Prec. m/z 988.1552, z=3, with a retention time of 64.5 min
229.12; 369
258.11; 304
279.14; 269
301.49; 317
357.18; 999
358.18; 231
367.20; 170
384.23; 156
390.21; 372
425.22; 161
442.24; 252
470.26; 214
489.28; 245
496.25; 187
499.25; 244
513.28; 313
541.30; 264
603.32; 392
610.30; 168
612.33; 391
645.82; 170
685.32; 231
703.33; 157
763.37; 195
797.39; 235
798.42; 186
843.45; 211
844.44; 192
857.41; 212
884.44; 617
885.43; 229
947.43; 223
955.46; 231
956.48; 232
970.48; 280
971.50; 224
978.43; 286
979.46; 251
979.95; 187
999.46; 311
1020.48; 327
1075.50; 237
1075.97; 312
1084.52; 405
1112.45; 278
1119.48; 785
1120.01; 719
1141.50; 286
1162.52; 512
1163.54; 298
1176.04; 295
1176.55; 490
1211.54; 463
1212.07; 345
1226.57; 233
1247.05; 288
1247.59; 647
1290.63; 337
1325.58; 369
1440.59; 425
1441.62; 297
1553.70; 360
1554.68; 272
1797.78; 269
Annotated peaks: 390.21 = y3 +NTR | 489.28 = y4 +V | 603.32 = y5 +N | 797.39 = y6 +H[+57.0215] | 884.44 = y7 +S | 999.46 = y8 +D | 1162.52 = y9 +Y | 1325.58 = y10 +Y | 1440.59 = y11 +D | 1553.70 = y12 +L | 1176.04 = y19²⁺ | 229.12 = b2 +VE | 357.18 = b3 +Q | 470.26 = b4 +I | 541.30 = b5 +A | 612.33 = b6 +A
Candidate: VEQIAAIAQELNELDYYDSH[+57.0215]NVNTR
Match confidence: probable
Modified residues: carbamidomethylation on H20; Monoisotopic mass: 2961.4104 Da; Error: +11.2 ppm; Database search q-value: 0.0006; Source protein: Alpha-actinin-4 (ACTN4, O43707); Species: Homo sapiens; Order not shown by the fragments: V1-E2, I7-E13, N23-R25

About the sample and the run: The sample was taken from Homo sapiens. FFPE sections deparaffinized (xylene, ethanol series), lysed/reduced/alkylated at 99°C, trypsin digested, C18 desalted; EASY-nLC 1200 C18 75 min gradient on Q Exactive HF-X, DDA, HCD. Conditions of this sample: material: kidney biopsy, formalin-fixed paraffin-embedded; clinical group: focal segmental glomerulosclerosis (children). Enzyme used for proteolysis: trypsin. Ion dissociation was performed by HCD.